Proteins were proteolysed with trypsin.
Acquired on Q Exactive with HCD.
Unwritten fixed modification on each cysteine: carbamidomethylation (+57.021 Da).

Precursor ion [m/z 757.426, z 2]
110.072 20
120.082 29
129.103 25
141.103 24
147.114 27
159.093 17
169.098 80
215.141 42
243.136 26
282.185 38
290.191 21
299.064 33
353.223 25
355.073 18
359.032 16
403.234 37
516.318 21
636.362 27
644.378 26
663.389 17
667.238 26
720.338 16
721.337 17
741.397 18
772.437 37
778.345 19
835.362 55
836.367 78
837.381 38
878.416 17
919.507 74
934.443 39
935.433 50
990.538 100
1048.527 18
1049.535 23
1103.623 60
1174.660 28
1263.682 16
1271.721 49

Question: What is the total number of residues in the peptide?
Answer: The peptide has 13 residues.

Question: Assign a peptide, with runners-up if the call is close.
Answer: LEPALAFQLELNR
Match confidence: 99%
Other possibilities: n/a

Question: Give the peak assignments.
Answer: {"Imm-F": 120.08, "a2": 215.14, "b2": 243.14, "internal PAL": 282.19, "internal PALA": 353.22, "y11++": 636.36, "y5": 644.38, "y6": 772.44, "y7": 919.51, "y8": 990.54, "y9": 1103.62, "y10": 1174.66, "y11": 1271.72}